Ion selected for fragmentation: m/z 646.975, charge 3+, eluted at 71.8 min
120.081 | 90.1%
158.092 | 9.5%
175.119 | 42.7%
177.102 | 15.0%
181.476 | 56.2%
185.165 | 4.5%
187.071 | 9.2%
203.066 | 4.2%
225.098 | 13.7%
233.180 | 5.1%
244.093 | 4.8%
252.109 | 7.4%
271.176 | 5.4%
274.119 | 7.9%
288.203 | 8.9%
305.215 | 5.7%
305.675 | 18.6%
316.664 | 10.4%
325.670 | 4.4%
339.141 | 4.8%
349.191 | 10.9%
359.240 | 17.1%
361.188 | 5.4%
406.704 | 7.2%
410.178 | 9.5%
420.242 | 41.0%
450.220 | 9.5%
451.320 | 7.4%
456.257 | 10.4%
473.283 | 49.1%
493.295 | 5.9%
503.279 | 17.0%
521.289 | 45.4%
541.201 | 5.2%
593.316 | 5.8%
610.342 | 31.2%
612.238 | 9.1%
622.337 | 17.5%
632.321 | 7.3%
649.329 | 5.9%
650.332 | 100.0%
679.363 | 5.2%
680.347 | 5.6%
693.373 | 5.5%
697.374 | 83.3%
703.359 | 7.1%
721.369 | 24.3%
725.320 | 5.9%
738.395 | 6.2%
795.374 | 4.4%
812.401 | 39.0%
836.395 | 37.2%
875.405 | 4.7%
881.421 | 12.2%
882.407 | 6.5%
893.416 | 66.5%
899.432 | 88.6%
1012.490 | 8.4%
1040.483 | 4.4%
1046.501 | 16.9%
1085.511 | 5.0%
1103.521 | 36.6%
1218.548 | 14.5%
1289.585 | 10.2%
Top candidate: [TMTpro]-DTEAN[Deamidated]GFSDSHNALR (almost certain)
Modifications: a TMTpro tag on the N-terminus and deamidation on N5; Share of listed intensity explained: 88%; Protein: Nuclear pore membrane glycoprotein 210 (Nup210, Q9QY81); Species: Mus musculus; Precursor neutral mass: 1937.903 Da; Order not shown by the fragments: none
Annotation: 175.119: y1+ | 288.203: y2+ | 359.240: y3+ | 473.283: y4+ | 610.342: y5+ | 305.675: y5++ | 697.374: y6+ | 349.191: y6++ | 812.401: y7+ | 406.704: y7++ | 899.432: y8+ | 450.220: y8++ | 1046.501: y9+ | 1103.521: y10+ | 1218.548: y11+ | 1289.585: y12+ | 420.242: b1+ | 521.289: b2+ | 650.332: b3+ | 721.369: b4+ | 836.395: b5+ | 893.416: b6+ | 1040.483: b7+ | 158.092: y1-NH3+ | 271.176: y2-NH3+ | 456.257: y4-NH3+ | 593.316: y5-NH3+ | 679.363: y6-H2O+ | 680.347: y6-NH3+ | 795.374: y7-NH3+ | 881.421: y8-H2O+ | 882.407: y8-NH3+ | 1085.511: y10-H2O+ | 503.279: b2-H2O+ | 632.321: b3-H2O+ | 703.359: b4-H2O+ | 875.405: b6-H2O+ | 493.295: a2+ | 622.337: a3+ | 693.373: a4+ | 1012.490: a7+ | 187.071: int. AN[Deamidated] | 203.066: int. SD | 225.098: int. SH | 244.093: int. AN[Deamidated]G | 252.109: int. HN | 339.141: int. SHN | 410.178: int. SHNA | 120.081: F immonium | 305.215: cleaved tag

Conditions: Species listed for the study: Homo sapiens and Mus musculus. Recorded for this sample: run type: fraction series; material: hippocampus; tmt channels: wild type and Crbn knockout mice (4 each); fraction: 4. The protease used was trypsin. Fragmentation: HCD; instrument: Orbitrap Eclipse.